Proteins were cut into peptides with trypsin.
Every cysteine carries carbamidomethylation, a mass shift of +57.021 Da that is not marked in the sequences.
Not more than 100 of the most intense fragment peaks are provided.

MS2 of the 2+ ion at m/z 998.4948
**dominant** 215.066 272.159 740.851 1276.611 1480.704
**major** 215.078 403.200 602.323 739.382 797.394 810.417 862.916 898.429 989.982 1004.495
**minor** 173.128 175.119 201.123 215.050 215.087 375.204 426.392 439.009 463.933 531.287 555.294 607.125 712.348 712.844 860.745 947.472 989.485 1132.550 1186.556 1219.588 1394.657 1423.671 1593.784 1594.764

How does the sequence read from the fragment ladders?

Precursor m/z 998.4948 at 2+ works out to 1994.975 Da neutral mass.

The y-ion series, read from the C-terminus, with a start of 19.018 (water plus a proton):
y1 175.119: +156.101 = R
y(n) 531.287: +356.168 = a gap, not read here
y(n) 602.323: +71.036 = A
y(n) 739.382: +137.059 = H
y(n) 810.417: +71.035 = A
y(n) 947.472: +137.055 = H
y(n) 1004.495: +57.023 = G
y(n) 1132.550: +128.055 = Q
y(n) 1219.588: +87.038 = S
y(n) 1276.611: +57.023 = G
y(n) 1423.671: +147.060 = F
y(n) 1480.704: +57.033 = G
y(n) 1593.784: +113.080 = L/I
Step from the last y ion to MH+: 402.20 = a gap, not read here

b-ion ladder, read starting at the N-terminus, from a single proton (1.007):
b2 201.123: +200.116 = a gap (could be L/I + S, or T + V, in either order)
b3 272.159: +71.036 = A
b4 403.200: +131.041 = M
b(n) 1186.556: +783.356 = a gap, not read here
b(n) 1394.657: +208.101 = a gap (could be A + H, in either order)

Sequence with mass gaps: {200.116}AMLGFGSQGHAHA{356.168}R. Leu and Ile weigh the same, so both are written L.

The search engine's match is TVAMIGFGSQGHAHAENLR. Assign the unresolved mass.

- TV: calculated 200.116, observed 200.116
- ENL: calculated 356.170, observed 356.168
Calculated mass 1994.974 Da; observed 1994.975 Da.

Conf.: very high, 99%
Interpreted peaks:
| m/z | ion |
|---|---|
| 175.12 | y1 |
| 531.29 | y4 |
| 602.32 | y5 |
| 739.38 | y6 |
| 810.42 | y7 |
| 947.47 | y8 |
| 1004.50 | y9 |
| 1132.55 | y10 |
| 1219.59 | y11 |
| 1276.61 | y12 |
| 1423.67 | y13 |
| 712.35 | y13++ |
| 1480.70 | y14 |
| 740.85 | y14++ |
| 1593.78 | y15 |
| 797.39 | y15++ |
| 862.92 | y16++ |
| 898.43 | y17++ |
| 201.12 | b2 |
| 272.16 | b3 |
| 403.20 | b4 |
| 1186.56 | b12 |
| 1394.66 | b14 |
| 555.29 | b6-H2O |
| 173.13 | a2 |
| 375.20 | a4 |
| 989.49 | parent-H2O++ |
| 989.98 | parent-NH3++ |
| 712.84 | y13++ iso1 |